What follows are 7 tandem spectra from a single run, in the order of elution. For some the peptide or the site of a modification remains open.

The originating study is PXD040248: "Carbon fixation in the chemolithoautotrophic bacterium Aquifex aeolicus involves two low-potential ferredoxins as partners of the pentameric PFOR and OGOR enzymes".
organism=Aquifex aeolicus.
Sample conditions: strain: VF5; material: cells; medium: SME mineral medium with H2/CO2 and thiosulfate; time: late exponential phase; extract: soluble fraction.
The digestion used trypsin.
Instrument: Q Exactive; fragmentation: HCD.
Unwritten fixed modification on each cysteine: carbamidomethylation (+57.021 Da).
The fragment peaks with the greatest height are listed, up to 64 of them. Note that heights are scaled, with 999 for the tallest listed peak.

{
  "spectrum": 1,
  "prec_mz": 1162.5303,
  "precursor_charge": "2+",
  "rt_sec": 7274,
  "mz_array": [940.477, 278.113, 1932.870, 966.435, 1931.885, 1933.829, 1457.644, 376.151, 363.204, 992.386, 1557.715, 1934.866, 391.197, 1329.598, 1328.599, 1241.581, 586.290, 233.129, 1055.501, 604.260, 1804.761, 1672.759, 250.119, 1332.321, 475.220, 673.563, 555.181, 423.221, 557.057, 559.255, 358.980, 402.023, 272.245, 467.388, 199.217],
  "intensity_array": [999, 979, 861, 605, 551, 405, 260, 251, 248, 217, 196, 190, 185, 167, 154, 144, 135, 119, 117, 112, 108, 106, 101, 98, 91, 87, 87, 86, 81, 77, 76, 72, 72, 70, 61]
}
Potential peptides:
- GGYIPYDVESGEDPKEYFEK selected as M+2 - fairly confident, 90%
Monoisotopic mass: 2321.0376 Da
Bond coverage: 9 of 19
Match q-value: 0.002
Stretches of unproven order: G1-Y3, P5-V8, G11-E12, P14-E16, F18-K20
Assignments: {"a3": 250.119, "b3": 278.113, "a4": 363.204, "int PYD": 376.151, "b4": 391.197, "y3": 423.221, "int PYDV": 475.220, "y4": 586.290, "int PYDVE": 604.260, "y7": 940.477, "y16 2+": 966.435, "y8": 1055.501, "y10": 1241.581, "y11": 1328.599, "y11 M+1": 1329.598, "y12": 1457.644, "y16": 1931.885}

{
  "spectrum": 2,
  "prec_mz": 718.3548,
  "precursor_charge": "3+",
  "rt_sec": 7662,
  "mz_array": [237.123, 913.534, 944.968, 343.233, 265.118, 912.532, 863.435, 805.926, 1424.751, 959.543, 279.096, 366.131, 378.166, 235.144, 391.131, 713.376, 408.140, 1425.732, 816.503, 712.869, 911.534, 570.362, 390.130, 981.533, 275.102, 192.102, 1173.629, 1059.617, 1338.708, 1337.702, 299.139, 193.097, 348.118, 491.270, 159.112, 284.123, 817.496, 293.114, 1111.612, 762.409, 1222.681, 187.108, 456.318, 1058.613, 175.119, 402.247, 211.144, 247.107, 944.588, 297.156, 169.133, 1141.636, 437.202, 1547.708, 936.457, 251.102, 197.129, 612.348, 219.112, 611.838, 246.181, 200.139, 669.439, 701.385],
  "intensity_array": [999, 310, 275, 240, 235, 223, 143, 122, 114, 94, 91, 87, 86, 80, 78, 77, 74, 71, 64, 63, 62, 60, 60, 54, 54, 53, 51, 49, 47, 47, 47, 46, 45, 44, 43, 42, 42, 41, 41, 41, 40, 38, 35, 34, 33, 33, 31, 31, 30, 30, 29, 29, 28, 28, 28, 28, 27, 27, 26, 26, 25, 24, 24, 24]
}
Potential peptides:
- TYYDSVSDYDKFVNLPVK - confident, 99%
Monoisotopic mass: 2152.0365 Da
Precursor error: +2.8 ppm
Bond coverage: 15 of 17
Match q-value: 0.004
Stretches of unproven order: T1-Y2, V17-K18
Assignments: {"int SV-CO": 159.112, "int PV-CO": 169.133, "int SV": 187.108, "int PV": 197.129, "int LP": 211.144, "a2": 237.123, "y2": 246.181, "b2-H2O": 247.107, "int YD-CO": 251.102, "b2": 265.118, "int YD": 279.096, "y3": 343.233, "int YDS-H2O": 348.118, "int YDS": 366.131, "y4": 456.318, "y5": 570.362, "y10 2+": 611.838, "y6": 669.439, "y12 2+": 712.869, "y12 2+ M+1": 713.376, "y13 2+": 762.409, "y14 2+": 805.926, "y7": 816.503, "y15 2+": 863.435, "y16-NH3 2+": 936.457, "y8": 944.588, "y16 2+": 944.968, "y9": 1059.617, "y10": 1222.681, "y11": 1337.702, "y11 M+1": 1338.708, "y12": 1424.751}

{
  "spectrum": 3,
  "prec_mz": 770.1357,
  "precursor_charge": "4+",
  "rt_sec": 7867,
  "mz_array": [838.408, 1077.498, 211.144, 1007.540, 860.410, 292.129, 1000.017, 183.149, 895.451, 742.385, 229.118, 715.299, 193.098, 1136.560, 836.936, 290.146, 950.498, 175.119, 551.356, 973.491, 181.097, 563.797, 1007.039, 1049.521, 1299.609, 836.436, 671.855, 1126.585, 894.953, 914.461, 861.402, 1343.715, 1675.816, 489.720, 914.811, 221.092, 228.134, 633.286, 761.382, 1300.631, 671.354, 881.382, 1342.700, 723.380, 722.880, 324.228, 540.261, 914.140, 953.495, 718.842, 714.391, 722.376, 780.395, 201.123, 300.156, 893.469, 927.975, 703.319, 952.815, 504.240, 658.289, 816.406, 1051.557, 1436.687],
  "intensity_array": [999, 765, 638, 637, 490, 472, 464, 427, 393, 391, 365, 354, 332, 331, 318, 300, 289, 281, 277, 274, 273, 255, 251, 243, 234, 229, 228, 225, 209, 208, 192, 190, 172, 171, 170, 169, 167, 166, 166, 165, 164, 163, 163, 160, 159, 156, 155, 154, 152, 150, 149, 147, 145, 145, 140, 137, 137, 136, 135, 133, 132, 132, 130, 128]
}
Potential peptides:
- GYDPYREPVPIIPAAHYYIGGIEVDDR selected as M+2 - confident, 99%
Monoisotopic mass: 3074.5138 Da
Bond coverage: 16 of 26
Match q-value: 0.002
Stretches of unproven order: G1-Y2, P4-E7, P10-I11, P13-A15, G20-I22, V24-D25
Assignments: {"y1": 175.119, "a2": 193.098, "b2": 221.092, "int IGG": 228.134, "y2": 290.146, "int GIE": 300.156, "int PII": 324.228, "b8 2+": 489.720, "y4": 504.240, "y5": 633.286, "int PAAHYY": 703.319, "y12 2+": 718.842, "int PYREPV": 742.385, "y15 2+": 838.408, "y8": 860.410, "b7": 881.382, "y16 2+": 894.953, "y16 2+ M+1": 895.451, "y24 3+": 914.140, "y9": 973.491, "y18 2+": 1000.017, "b9": 1077.498, "y10": 1136.560, "y11": 1299.609, "y12": 1436.687, "y15": 1675.816}

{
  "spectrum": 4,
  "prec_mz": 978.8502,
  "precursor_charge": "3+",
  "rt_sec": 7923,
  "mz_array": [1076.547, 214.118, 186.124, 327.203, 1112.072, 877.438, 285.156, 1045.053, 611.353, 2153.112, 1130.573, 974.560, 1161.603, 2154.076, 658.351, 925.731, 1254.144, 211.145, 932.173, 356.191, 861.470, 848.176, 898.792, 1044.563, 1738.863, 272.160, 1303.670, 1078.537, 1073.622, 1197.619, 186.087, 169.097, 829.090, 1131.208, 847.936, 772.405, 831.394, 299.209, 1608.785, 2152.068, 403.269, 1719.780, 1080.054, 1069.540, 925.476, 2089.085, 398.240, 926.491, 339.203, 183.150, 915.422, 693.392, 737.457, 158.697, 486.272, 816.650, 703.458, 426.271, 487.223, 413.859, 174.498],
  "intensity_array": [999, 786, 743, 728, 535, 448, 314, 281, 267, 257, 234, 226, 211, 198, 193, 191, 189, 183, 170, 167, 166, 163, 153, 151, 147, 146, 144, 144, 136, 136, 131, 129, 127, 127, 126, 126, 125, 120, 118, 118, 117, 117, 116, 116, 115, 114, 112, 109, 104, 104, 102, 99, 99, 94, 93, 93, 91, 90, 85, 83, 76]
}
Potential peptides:
- NVLVNAVAPGFIETDM(+15.99)TAVLSEEIKQK selected as M+2 - fairly confident, 90%
Monoisotopic mass: 2931.5263 Da
Bond coverage: 10 of 26
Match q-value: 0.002
Stretches of unproven order: N1-V2, N5-A6, P9-A18, S21-I24, K25-K27
Assignments: {"int AP": 169.097, "int NA": 186.087, "a2": 186.124, "b2": 214.118, "int TAV": 272.160, "int VNA": 285.156, "a3": 299.209, "b3": 327.203, "int AVAP": 339.203, "int NAVA": 356.191, "int LVNA": 398.240, "y3": 403.269, "b4": 426.271, "b6": 611.353, "b7-NH3": 693.392, "y7": 861.470, "y8": 974.560, "y9": 1073.622, "y19 2+": 1076.547, "y20 2+": 1112.072, "y21 2+": 1161.603, "y23 2+": 1254.144, "y24 2+": 1303.670, "y19": 2152.068}

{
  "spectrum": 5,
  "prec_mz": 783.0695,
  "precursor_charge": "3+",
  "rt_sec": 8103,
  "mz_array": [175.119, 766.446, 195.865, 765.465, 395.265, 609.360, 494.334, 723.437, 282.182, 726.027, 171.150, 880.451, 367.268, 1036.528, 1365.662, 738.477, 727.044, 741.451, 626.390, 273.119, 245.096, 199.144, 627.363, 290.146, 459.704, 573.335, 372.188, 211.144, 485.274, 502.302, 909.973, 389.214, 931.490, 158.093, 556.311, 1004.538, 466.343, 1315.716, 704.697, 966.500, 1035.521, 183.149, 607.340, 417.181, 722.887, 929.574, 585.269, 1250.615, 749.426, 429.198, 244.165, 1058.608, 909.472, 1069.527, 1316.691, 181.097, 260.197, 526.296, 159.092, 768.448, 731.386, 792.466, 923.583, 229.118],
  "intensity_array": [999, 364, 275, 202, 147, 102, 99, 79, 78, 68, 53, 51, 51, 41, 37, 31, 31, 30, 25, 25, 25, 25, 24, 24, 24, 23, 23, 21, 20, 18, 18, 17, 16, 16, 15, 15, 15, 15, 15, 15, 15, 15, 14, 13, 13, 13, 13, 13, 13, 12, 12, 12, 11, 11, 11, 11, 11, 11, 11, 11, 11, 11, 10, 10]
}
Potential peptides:
- GIPM(+15.99)ATPAFEGAEEDAIKELLK selected as M+1 - fairly confident, 85%
Monoisotopic mass: 2345.1825 Da
Bond coverage: 7 of 21
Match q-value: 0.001
Stretches of unproven order: G1-M4, A5-T6, P7-F9, G11-E13, D15-L20, L21-K22
Assignments: {"y2": 260.197, "y13 2+": 722.887, "y16 2+": 880.451, "y8": 929.574, "y18 2+": 966.500, "y9": 1058.608, "y12": 1315.716}

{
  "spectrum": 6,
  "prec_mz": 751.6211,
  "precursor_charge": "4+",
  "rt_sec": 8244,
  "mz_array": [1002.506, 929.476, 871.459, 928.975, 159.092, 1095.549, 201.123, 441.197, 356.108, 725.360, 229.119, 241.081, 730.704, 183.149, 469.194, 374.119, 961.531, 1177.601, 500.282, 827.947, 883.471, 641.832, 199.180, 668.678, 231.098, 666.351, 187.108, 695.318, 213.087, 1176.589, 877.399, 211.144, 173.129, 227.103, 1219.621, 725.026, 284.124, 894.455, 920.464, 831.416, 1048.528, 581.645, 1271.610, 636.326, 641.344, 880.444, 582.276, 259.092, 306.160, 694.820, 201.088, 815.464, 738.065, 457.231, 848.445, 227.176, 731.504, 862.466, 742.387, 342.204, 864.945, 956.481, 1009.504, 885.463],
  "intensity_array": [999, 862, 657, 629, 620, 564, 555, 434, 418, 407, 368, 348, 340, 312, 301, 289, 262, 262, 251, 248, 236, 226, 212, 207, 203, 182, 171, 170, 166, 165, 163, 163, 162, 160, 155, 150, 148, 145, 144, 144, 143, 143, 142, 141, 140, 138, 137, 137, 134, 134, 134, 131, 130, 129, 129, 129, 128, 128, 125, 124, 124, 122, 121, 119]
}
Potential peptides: unidentified

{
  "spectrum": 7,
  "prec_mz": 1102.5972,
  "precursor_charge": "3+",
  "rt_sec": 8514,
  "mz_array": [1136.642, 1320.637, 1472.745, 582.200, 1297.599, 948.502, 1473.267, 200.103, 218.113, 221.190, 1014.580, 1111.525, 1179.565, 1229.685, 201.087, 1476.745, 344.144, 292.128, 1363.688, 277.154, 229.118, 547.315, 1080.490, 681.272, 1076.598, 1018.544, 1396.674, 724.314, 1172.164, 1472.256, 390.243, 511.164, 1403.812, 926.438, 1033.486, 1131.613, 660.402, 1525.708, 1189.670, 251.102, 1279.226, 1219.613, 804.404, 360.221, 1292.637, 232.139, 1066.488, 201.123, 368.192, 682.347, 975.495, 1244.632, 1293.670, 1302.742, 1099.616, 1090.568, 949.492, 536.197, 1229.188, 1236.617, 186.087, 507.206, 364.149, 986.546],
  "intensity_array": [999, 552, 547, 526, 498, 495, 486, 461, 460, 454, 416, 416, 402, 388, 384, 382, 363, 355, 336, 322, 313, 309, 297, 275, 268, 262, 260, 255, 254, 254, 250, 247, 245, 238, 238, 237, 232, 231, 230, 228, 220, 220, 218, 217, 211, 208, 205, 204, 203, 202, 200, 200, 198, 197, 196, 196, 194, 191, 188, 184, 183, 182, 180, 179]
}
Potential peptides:
- GQTVEYAVNAPFPDLSVLTLIKPYLDLAEK selected as M+1 - fairly confident, 90%
Monoisotopic mass: 3303.7642 Da
Bond coverage: 9 of 29
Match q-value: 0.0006
Stretches of unproven order: G1-Q2, T3-V8, P11-F12, P13-L18, T19-L20, P23-K30
Assignments: {"b2": 186.087, "int EYA": 364.149, "b4-H2O": 368.192, "y8": 948.502, "y18 2+": 1014.580, "b10": 1033.486, "y9": 1076.598, "y20 2+": 1136.642, "y21 2+": 1172.164, "y10": 1189.670, "y22 2+": 1229.188, "y22 2+ M+1": 1229.685, "y12": 1403.812}